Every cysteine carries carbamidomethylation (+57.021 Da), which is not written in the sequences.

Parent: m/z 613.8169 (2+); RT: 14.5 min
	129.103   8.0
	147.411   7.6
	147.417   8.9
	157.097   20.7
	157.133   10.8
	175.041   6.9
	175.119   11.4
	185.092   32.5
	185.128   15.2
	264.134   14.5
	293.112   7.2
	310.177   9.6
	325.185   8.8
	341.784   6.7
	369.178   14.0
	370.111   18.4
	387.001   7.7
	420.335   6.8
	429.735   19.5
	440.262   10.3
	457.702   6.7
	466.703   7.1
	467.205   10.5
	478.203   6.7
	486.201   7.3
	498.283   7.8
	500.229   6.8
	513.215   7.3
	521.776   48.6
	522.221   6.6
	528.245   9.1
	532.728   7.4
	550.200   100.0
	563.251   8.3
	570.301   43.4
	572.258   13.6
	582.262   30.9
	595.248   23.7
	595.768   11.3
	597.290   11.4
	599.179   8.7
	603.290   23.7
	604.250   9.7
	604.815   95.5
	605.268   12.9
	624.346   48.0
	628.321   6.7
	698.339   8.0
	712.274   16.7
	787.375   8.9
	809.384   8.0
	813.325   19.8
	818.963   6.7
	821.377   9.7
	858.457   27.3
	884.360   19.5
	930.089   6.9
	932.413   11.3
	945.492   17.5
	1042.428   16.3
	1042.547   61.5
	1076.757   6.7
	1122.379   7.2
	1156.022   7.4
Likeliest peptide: SPPSPHPSPPAR, confident, 99%
Share of listed intensity explained: 46% | Bonds covered: 7 of 11 | Order not shown by the fragments: P5-H6, P7-S8, P9-A11
Interpreted peaks: 157.10 -> a2, 175.12 -> y1, 185.09 -> b2, 264.13 -> b3-H2O, 369.18 -> b4, 429.74 -> y8^2, 440.26 -> y4, 521.78 -> y10^2, 570.30 -> y11^2, 603.29 -> b6, 604.82 -> p-H2O^2, 624.35 -> y6, 787.38 -> b8, 858.46 -> y8, 945.49 -> y9, 1042.55 -> y10

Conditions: Conditions of this sample: run type: standard. Fragmentation was done with HCD. The peptides are synthetic standards.